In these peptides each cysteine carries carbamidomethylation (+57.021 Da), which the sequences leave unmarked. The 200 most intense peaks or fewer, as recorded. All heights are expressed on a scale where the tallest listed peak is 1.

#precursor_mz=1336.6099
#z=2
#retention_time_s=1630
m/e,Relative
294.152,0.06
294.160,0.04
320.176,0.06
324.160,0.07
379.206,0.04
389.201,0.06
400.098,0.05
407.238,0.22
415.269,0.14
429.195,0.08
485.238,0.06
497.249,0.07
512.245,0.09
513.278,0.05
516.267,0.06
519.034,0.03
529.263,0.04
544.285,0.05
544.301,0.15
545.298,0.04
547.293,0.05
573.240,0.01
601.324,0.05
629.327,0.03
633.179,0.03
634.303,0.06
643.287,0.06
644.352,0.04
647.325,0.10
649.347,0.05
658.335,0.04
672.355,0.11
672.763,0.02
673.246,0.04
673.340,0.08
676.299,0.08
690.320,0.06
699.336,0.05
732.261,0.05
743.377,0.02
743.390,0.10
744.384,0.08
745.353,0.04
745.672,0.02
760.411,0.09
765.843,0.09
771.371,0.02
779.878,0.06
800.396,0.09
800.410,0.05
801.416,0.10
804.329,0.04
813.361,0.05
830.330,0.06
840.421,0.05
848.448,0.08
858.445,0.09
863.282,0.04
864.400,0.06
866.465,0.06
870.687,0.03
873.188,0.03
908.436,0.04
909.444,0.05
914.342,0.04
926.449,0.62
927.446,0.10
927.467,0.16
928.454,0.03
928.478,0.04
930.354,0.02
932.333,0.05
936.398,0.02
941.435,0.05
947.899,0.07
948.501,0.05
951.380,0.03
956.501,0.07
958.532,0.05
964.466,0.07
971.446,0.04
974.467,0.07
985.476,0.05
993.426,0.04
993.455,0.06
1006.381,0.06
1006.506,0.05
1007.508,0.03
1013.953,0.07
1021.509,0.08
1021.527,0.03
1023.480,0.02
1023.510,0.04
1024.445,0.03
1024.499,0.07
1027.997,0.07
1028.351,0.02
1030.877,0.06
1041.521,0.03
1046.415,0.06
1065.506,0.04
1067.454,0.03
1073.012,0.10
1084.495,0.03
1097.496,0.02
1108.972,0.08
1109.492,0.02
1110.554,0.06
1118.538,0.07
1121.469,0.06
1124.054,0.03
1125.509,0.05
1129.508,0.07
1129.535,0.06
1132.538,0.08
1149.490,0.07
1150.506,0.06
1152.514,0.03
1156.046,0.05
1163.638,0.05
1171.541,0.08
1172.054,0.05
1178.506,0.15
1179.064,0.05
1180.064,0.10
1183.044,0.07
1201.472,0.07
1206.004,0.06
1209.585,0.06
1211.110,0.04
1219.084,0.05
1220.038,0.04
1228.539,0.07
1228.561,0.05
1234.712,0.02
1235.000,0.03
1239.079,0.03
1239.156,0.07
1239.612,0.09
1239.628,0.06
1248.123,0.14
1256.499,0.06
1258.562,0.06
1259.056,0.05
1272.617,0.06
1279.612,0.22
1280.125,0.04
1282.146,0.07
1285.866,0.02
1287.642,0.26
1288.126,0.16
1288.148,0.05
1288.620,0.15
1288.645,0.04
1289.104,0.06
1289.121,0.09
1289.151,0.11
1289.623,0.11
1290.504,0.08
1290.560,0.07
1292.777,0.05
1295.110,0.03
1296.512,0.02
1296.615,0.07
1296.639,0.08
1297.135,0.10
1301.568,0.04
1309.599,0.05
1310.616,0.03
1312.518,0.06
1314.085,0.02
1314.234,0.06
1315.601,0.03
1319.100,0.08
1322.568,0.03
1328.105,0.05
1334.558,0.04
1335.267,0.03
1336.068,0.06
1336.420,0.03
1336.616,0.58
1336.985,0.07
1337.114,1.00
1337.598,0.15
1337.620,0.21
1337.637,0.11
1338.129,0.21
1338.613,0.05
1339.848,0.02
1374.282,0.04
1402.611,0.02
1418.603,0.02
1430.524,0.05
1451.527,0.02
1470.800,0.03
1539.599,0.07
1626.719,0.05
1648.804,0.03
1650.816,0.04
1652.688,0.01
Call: GVHIHQAGGS[+79.9663]PPASSTSSSSLTNDVAK (prob. 65%) or GVHIHQAGGSPPAS[+79.9663]STSSSSLTNDVAK (prob. 15%) or GVHIHQAGGSPPASS[+79.9663]TSSSSLTNDVAK (prob. 10%)
Protein: Regulatory-associated protein of mTOR (RPTOR, Q8N122)
Residues: 868-894
Measured neutral mass: 2671.205 Da
Fragment matches, assuming the first: {"294.152": "b3", "379.206": "IHQ internal", "389.201": "SSLT internal", "407.238": "b4", "516.267": "HIHQ internal", "529.263": "y5-NH3", "544.301": "b5", "629.327": "y6-H2O", "647.325": "y6", "672.355": "b6", "743.390": "b7", "760.411": "y7", "800.410": "b8", "840.421": "b9-NH3", "864.400": "b19-H3PO4^2", "926.449": "b10-H3PO4", "927.446": "b10-H3PO4+i", "928.454": "b10-H3PO4+2i", "947.899": "b20-H2O^2", "964.466": "b21-H3PO4^2", "1021.509": "y10", "1023.510": "b11-H3PO4", "1024.445": "b10", "1084.495": "y23-H3PO4^2", "1121.469": "b11", "1129.535": "b24-H3PO4^2", "1178.506": "b24^2", "1179.064": "b25-H3PO4^2", "1209.585": "y12", "1258.562": "y25^2", "1259.056": "y25^2+i", "1279.612": "y13-NH3", "1287.642": "precursor-H3PO4^2", "1288.148": "precursor-H3PO4^2+i", "1288.645": "precursor-H3PO4^2+2i", "1296.639": "y13", "1328.105": "precursor-NH3^2", "1336.616": "precursor^2", "1337.114": "precursor^2+i", "1337.620": "precursor^2+2i", "1338.129": "precursor^2+3i", "1648.804": "y17"}

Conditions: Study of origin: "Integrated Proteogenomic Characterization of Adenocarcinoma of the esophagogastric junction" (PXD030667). Species of origin: Homo sapiens. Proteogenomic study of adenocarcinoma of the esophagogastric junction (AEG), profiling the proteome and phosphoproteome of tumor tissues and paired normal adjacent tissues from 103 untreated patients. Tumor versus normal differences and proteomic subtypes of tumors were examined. Protease used: trypsin. These spectra were measured on autoflex.